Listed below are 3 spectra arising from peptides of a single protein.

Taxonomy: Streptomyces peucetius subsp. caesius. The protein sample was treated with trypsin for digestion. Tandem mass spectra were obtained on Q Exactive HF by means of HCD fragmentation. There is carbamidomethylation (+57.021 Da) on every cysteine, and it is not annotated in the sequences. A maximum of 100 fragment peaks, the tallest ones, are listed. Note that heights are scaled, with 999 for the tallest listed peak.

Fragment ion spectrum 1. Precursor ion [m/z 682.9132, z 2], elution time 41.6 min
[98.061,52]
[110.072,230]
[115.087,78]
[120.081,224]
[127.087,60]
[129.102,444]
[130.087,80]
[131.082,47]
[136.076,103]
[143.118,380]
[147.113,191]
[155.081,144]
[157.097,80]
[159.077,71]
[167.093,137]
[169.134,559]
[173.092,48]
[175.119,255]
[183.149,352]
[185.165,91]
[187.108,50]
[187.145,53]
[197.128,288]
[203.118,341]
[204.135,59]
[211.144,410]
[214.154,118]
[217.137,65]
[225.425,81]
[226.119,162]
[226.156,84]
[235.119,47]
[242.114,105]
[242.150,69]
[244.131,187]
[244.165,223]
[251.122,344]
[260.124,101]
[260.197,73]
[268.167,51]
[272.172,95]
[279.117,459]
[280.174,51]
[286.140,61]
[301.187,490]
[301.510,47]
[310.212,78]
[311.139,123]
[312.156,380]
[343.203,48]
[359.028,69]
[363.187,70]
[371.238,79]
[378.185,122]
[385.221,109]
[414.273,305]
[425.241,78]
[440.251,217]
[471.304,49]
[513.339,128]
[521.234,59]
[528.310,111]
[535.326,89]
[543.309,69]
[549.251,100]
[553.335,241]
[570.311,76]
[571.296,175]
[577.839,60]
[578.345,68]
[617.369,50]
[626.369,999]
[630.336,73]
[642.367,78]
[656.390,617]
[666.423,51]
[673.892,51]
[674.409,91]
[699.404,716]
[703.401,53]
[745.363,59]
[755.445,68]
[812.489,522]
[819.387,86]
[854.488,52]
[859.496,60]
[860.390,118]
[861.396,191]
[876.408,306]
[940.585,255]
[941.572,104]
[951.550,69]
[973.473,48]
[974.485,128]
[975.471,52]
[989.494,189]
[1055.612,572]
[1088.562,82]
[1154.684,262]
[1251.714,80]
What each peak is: 147.113 = y1; 244.165 = y2; 301.187 = y3; 414.273 = y4; 513.339 = y5; 699.404 = y7; 812.489 = y8; 940.585 = y9; 1055.612 = y10; 528.310 = y10(2+); 1154.684 = y11; 577.839 = y11(2+); 626.369 = y12(2+); 211.144 = b2; 310.212 = b3; 425.241 = b4; 553.335 = b5; 666.423 = b6; 951.550 = b9; 129.102 = y1-H2O; 130.087 = y1-NH3; 226.156 = y2-H2O; 617.369 = y12-H2O(2+); 535.326 = b5-H2O; 183.149 = a2; 268.167 = internal IGP; 286.140 = internal GEV; 312.156 = internal PVD; 440.251 = internal PVDK; 578.345 = y11(2+) iso1
Peptide call: IPVDKIGEVIGPK 0.99

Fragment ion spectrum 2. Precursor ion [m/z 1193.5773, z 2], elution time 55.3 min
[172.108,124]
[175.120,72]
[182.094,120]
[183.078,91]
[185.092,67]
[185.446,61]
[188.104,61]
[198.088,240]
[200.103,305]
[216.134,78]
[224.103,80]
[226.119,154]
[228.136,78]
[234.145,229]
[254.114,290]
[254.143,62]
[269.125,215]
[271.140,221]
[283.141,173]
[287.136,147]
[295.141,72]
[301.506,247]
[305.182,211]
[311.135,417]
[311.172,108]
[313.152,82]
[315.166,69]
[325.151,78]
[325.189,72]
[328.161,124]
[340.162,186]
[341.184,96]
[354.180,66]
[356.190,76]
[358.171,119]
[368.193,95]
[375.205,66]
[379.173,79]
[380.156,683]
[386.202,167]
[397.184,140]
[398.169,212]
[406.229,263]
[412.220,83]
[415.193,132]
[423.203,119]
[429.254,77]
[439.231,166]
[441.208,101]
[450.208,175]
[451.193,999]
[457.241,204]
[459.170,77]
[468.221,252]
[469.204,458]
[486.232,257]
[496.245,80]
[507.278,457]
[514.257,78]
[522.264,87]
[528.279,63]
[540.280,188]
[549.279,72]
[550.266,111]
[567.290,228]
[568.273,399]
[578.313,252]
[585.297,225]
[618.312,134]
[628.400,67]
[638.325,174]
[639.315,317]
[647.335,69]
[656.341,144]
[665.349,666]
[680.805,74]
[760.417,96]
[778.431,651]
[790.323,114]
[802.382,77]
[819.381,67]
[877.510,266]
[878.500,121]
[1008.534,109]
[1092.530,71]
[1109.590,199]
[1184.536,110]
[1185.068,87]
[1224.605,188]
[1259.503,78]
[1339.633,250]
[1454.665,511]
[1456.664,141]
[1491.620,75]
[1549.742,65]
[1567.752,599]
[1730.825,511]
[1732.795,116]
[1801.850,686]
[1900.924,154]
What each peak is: 234.145 = y2; 305.182 = y3; 406.229 = y4; 507.278 = y5; 578.313 = y6; 665.349 = y7; 778.431 = y8; 1008.534 = y10; 1109.590 = y11; 1224.605 = y12; 1339.633 = y13; 1454.665 = y14; 1567.752 = y15; 1730.825 = y16; 1801.850 = y17; 1900.924 = y18; 200.103 = b2; 271.140 = b3; 328.161 = b4; 415.193 = b5; 486.232 = b6; 585.297 = b7; 656.341 = b8; 216.134 = y2-H2O; 647.335 = y7-H2O; 760.417 = y8-H2O; 1549.742 = y15-H2O; 182.094 = b2-H2O; 183.078 = b2-NH3; 254.114 = b3-NH3; 311.135 = b4-NH3; 397.184 = b5-H2O; 398.169 = b5-NH3; 468.221 = b6-H2O; 469.204 = b6-NH3; 567.290 = b7-H2O; 568.273 = b7-NH3; 638.325 = b8-H2O; 639.315 = b8-NH3; 802.382 = b9-NH3; 172.108 = a2; 1185.068 = p-NH3(2+); 287.136 = internal AAGS; 315.166 = internal GSAV; 459.170 = internal LDDD
Peptide call: QAAGSAVAYLDDDTMVLSATTASK 0.99

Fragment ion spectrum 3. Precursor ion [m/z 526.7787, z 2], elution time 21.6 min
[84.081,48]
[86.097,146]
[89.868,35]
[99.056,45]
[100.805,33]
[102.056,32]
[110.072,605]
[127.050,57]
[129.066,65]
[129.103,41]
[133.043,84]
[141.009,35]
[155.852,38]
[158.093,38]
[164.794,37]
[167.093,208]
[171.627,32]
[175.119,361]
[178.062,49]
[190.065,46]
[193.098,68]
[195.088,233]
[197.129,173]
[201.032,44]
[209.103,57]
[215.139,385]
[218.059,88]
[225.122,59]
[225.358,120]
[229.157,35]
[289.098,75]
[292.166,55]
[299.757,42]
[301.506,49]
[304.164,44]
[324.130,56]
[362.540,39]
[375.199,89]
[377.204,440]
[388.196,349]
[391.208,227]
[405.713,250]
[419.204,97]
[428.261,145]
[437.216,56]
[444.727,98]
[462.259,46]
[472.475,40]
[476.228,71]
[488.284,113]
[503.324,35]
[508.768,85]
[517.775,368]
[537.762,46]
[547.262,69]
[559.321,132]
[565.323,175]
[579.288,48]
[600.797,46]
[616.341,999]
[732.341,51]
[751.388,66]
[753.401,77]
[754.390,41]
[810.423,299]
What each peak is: 175.119 = y1; 304.164 = y2; 375.199 = y3; 488.284 = y4; 559.321 = y5; 616.341 = y6; 753.401 = y7; 377.204 = y7(2+); 810.423 = y8; 405.713 = y8(2+); 462.259 = y9(2+); 437.216 = b4; 158.093 = y1-NH3; 225.122 = b2-H2O; 419.204 = b4-H2O; 476.228 = b5-H2O; 547.262 = b6-H2O; 102.056 = a1; 215.139 = a2; 517.775 = p-H2O(2+); 129.066 = internal GA; 167.093 = internal GH-CO; 195.088 = internal GH; 86.097 = immonium L/I; 110.072 = immonium H
Peptide call: EIGHGALAER 0.99
Probably co-isolated: CGATLDAHADHPGVR/3 at m/z 526.25, with 218.059 = b2; 289.098 = b3; 428.261 = y4; 565.323 = y5; 751.388 = y7

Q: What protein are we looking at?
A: Polyribonucleotide nucleotidyltransferase (pnp, A0ABY6IDH1).

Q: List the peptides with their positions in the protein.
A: QAAGSAVAYLDDDTMVLSATTASK (32-55), EIGHGALAER (424-433), IPVDKIGEVIGPK (587-599).

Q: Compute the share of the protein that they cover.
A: Out of 738 residues, 47; that is 6%.